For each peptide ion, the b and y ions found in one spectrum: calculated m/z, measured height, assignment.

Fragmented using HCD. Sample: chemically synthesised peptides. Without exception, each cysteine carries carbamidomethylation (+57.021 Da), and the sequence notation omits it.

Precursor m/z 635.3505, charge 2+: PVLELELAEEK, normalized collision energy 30
[1073.57,1000] (y9)
[197.13,805] (b2)
[960.49,399] (y8)
[831.45,332] (y7)
[1172.64,224] (y10)
[718.36,214] (y6)
[310.21,201] (b3)
[439.26,195] (b4)
[476.24,150] (y4)
[589.32,148] (y5)
[147.11,107] (y1)
[276.16,90] (y2)
[405.20,71] (y3)
[681.38,71] (b6)
[552.34,68] (b5)
[865.50,44] (b8)
[794.47,42] (b7)
[994.55,28] (b9)

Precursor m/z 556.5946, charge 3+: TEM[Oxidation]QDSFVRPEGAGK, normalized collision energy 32
[719.34,1000] (y13++)
[645.83,589] (y12++)
[231.10,415] (b2)
[524.28,402] (y10++)
[581.80,377] (y11++)
[204.13,162] (y2)
[147.11,161] (y1)
[558.29,146] (y6)
[714.39,115] (y7)
[783.86,103] (y14++)
[357.70,91] (y7++)
[480.77,88] (y9++)
[332.19,80] (y4)
[407.23,77] (y8++)
[1162.59,76] (y11)
[1047.56,71] (y10)
[813.46,70] (y8)
[378.13,56] (b3)

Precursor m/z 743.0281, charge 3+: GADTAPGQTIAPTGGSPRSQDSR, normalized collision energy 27
[906.45,1000] (y18++)
[416.18,127] (b5)
[262.15,107] (y2)
[765.39,100] (y15++)
[658.32,98] (y13++)
[622.80,66] (y12++)
[857.93,58] (y17++)
[941.97,55] (y19++)
[714.86,52] (y14++)
[345.14,49] (b4)
[244.09,37] (b3)
[829.42,30] (y16++)
[992.50,14] (y20++)
[129.07,12] (b2)
[983.47,7] (b21++)
[1050.01,6] (y21++)
[513.23,4] (b6)
[523.75,4] (y10++)

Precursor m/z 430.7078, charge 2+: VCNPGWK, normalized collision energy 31
[761.34,1000] (y6)
[487.27,927] (y4)
[601.31,534] (y5)
[260.11,279] (b2)
[333.19,167] (y2)
[390.21,135] (y3)
[147.11,101] (y1)
[381.17,70] (y6++)
[374.15,35] (b3)
[244.14,8] (y4++)
[528.22,8] (b5)

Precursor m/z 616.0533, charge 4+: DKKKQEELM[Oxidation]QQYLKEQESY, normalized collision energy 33
[182.08,1000] (y1)
[269.11,403] (y2)
[573.79,283] (b9++)
[701.85,181] (b11++)
[783.39,160] (b12++)
[839.93,160] (b13++)
[637.82,132] (b10++)
[500.28,129] (b8++)
[425.55,115] (b10+++)
[244.13,60] (b2)
[896.44,44] (y7)
[372.22,43] (b3)
[443.74,39] (b7++)
[646.00,35] (b15+++)
[999.55,31] (b8)
[468.24,30] (b11+++)
[1059.50,30] (y8)
[886.46,27] (b7)
[382.87,26] (b9+++)
[688.69,23] (b16+++)
[757.42,23] (b6)
[968.50,15] (b15++)
[731.70,14] (b17+++)
[522.59,14] (b12+++)
[1146.58,14] (b9)
[903.97,13] (b14++)
[379.21,12] (b6++)
[760.71,11] (b18+++)
[594.28,9] (y9++)
[398.16,8] (y3)